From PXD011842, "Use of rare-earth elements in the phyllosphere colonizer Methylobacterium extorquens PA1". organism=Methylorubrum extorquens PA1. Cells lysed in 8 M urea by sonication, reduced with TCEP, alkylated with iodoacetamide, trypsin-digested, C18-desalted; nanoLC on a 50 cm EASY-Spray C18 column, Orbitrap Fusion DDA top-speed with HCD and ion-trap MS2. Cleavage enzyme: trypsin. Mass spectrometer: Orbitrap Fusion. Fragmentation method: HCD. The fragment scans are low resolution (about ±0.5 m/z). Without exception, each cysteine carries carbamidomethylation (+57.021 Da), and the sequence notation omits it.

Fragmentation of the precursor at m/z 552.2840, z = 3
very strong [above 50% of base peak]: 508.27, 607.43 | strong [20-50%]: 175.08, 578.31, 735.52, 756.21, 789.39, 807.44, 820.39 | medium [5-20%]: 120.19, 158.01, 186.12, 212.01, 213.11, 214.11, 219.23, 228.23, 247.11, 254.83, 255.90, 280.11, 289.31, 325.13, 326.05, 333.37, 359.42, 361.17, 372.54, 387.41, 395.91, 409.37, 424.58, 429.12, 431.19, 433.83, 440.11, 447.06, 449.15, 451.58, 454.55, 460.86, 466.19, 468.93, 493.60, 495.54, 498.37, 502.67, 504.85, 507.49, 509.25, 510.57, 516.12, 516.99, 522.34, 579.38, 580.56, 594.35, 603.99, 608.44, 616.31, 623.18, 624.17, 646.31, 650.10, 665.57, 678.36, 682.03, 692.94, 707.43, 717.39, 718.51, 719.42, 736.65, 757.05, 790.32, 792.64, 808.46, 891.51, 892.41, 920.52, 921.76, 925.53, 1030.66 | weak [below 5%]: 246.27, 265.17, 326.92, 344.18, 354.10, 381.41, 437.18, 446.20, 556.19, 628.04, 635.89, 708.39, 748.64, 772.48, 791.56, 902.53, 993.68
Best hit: EYRFPNLQVFADR [very strong]
Mods: none | Theoretical neutral mass: 1653.8263 Da | Mass error: +2.3 ppm | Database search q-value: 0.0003 | Observed mass: 1653.830 Da | Order not shown by the fragments: E1-Y2, F4-N6, A11-D12
Fragment assignments: 120.19: Imm-F | 175.08: y1 | 265.17: a2 | 359.42: y6-H2O++ | 361.17: y3 | 449.15: b3 | 460.86: b7++ | 508.27: y4 | 509.25: y4 iso1 | 578.31: b4-H2O | 603.99: y10++ | 607.43: y5 | 608.44: y5 iso1 | 682.03: y11++ | 735.52: y6 | 736.65: y6 iso1 | 789.39: b6-H2O | 790.32: b6-H2O iso1 | 807.44: b6 | 808.46: b6 iso1 | 920.52: b7